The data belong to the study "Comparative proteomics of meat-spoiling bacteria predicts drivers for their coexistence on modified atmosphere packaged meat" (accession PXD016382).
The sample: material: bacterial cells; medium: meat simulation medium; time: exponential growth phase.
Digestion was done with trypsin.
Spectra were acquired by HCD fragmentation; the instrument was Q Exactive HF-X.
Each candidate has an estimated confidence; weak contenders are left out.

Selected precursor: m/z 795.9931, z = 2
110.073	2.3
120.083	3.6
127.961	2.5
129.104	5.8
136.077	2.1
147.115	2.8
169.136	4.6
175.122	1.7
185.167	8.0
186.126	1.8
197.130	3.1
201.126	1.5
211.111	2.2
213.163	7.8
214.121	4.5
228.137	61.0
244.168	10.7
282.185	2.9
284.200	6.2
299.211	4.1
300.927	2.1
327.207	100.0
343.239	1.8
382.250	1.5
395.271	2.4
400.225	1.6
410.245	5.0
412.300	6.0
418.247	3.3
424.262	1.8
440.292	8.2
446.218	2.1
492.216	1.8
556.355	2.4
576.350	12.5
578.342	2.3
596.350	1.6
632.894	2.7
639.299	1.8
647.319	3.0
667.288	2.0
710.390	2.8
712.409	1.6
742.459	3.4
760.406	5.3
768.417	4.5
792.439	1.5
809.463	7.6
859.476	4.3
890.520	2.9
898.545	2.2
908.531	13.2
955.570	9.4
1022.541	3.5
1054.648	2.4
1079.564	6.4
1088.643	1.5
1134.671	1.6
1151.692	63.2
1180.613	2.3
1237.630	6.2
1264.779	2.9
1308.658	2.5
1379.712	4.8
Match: INVIPVGGVSVNVVPK 0.99
Modified residues: none; Formula: C73H127N19O20; Precursor error: +13.3 ppm; Matched intensity: 71%; Backbone bonds with an ion: 11 of 15; Precursor neutral mass: 1589.972 Da; Stretches of unproven order: I1-N2, G8-V9, S10-V11, N12-V13
Annotation:
ion	m/z
y1-18	129.104
y1	147.115
internal PV-28	169.136
internal NV-28	186.126
internal PV	197.130
b2-17	211.111
internal NV	214.121
b2	228.137
y2	244.168
a3	299.211
b3	327.207
y3	343.239
internal VSVN	400.225
internal NVVP	410.245
a4	412.300
internal NVIP	424.262
b4	440.292
y5	556.355
y12^2	576.350
y13^2	632.894
y7	742.459
y9	898.545
y10	955.570
y11	1054.648
y12-17	1134.671
y12	1151.692
y13	1264.779
Looks chimeric with: IVAAGTGYVLNDGSVR (2+), giving y1 175.122, b2 213.163, b3 284.200, y4 418.247, y6 647.319, y7 760.406, y8 859.476, y9 1022.541, y10 1079.564, y11 1180.613, y12 1237.630, y14 1379.712